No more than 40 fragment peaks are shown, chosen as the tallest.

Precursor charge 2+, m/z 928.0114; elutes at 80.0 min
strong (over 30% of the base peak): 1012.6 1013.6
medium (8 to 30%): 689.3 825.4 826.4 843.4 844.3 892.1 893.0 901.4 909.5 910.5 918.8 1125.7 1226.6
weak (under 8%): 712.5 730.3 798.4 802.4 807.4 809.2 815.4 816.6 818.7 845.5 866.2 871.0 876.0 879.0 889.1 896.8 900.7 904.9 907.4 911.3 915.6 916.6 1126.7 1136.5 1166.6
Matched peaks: 689.3 -> y6, 730.3 -> b7, 802.4 -> y7, 815.4 -> a8, 825.4 -> b8-H2O, 826.4 -> b8-H2O isotope, 843.4 -> b8, 844.3 -> b8 isotope, 915.6 -> y8, 918.8 -> prec-H2O^2+, 1012.6 -> y9, 1013.6 -> y9 isotope, 1125.7 -> y10, 1126.7 -> y10 isotope, 1166.6 -> b11, 1226.6 -> y11
ID: GLLTDETLPLLNESALR - 0.90
Mods: none; Elemental formula: C81H139N21O28; Theoretical neutral mass: 1854.0098 Da; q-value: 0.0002; Order not shown by the fragments: G1-E6, N12-R17

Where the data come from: Peptides were generated by digestion with trypsin. Fragmentation technique: CID. MS2 resolution: low (0.5 m/z tolerance).